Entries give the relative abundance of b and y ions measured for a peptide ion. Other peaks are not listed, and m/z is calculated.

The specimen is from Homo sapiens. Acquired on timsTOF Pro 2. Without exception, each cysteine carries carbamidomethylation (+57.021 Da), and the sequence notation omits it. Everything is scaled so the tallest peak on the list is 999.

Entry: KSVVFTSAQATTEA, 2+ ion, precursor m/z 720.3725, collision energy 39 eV
- 1221.647 (272) b12,
- 1120.600 (279) b11,
- 1019.552 (200) b10,
- 948.515 (279) b9,
- 820.456 (127) b8,
- 749.419 (351) b7,
- 691.326 (157) y7,
- 662.387 (375) b6,
- 561.340 (67) b5,
- 421.193 (520) y4,
- 414.271 (999) b4

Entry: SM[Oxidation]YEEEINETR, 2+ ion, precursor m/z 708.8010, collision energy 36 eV
- 1182.527 (555) y9,
- 1019.464 (227) y8,
- 890.421 (915) y7,
- 785.266 (333) b6,
- 761.379 (999) y6,
- 656.223 (624) b5,
- 632.336 (539) y5,
- 527.181 (444) b4,
- 519.252 (745) y4,
- 405.209 (418) y3,
- 398.138 (354) b3,
- 276.167 (455) y2,
- 235.075 (259) b2

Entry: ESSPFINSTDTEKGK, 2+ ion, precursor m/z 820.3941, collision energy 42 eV
- 1423.706 (569) y13,
- 1336.674 (594) y12,
- 1239.622 (354) y11,
- 1092.553 (860) y10,
- 979.469 (557) y9,
- 963.442 (493) b9,
- 865.426 (822) y8,
- 862.394 (999) b8,
- 778.394 (936) y7,
- 677.346 (809) y6,
- 661.319 (658) b6,
- 562.320 (974) y5,
- 548.235 (771) b5,
- 401.167 (835) b4,
- 332.229 (417) y3

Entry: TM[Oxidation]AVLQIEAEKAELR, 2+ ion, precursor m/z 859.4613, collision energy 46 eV
- 1469.832 (281) y13,
- 1430.720 (363) b13,
- 1398.795 (314) y12,
- 1301.677 (74) b12,
- 1299.727 (454) y11,
- 1186.643 (611) y10,
- 1058.584 (371) y9,
- 945.500 (982) y8,
- 902.465 (173) b8,
- 816.457 (999) y7,
- 773.423 (735) b7,
- 745.420 (578) y6,
- 660.339 (801) b6,
- 616.378 (74) y5,
- 532.280 (363) b5,
- 488.283 (231) y4,
- 419.196 (652) b4,
- 417.246 (454) y3,
- 320.127 (627) b3,
- 288.203 (768) y2,
- 249.090 (545) b2

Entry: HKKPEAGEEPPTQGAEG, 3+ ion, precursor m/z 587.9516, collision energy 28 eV
- 1006.495 (481) b9,
- 779.386 (597) b15++,
- 756.352 (244) y8,
- 743.868 (999) b14++,
- 715.357 (525) b13++,
- 651.328 (525) b12++,
- 552.278 (575) b10++,
- 503.751 (467) b9++,
- 461.199 (618) y5,
- 333.140 (323) y4